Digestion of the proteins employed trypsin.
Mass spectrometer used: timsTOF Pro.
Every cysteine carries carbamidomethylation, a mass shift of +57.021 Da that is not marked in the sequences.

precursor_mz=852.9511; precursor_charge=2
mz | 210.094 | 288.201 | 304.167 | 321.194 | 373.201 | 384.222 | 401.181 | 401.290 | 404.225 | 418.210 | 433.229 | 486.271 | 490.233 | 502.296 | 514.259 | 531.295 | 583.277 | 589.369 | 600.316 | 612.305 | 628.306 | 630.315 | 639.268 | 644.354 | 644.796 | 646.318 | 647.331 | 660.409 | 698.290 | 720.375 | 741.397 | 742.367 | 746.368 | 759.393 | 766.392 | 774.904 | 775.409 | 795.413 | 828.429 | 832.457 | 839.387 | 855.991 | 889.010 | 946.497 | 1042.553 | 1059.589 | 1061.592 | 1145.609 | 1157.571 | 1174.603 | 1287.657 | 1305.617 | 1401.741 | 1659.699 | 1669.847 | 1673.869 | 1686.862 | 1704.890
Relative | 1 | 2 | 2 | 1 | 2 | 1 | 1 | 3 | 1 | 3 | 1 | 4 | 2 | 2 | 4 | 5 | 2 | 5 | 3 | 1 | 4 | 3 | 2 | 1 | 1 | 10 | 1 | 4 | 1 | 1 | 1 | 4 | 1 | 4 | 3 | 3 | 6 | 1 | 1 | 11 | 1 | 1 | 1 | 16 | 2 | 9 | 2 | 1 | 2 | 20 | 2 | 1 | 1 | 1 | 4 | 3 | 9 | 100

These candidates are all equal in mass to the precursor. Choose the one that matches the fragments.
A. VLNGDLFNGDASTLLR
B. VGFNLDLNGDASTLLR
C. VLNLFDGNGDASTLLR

B (VGFNLDLNGDASTLLR). Ion matches (b and y): 8 for A, 16 for B and 7 for C.

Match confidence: 99%
Annotated peaks:
mz,ion
288.201,y2
401.290,y3
589.369,y5
660.409,y6
832.457,y8
946.497,y9
1059.589,y10
1174.603,y11
644.354,y12 2+
1401.741,y13
774.904,y14 2+
304.167,b3
418.210,b4
531.295,b5
646.318,b6
759.393,b7
1042.553,y10-NH3
1157.571,y11-NH3
766.392,y14-NH3 2+
401.181,b4-NH3
514.259,b5-NH3
628.306,b6-H2O
741.397,b7-H2O
742.367,b7-NH3
1704.890,parent
490.233,FNLD internal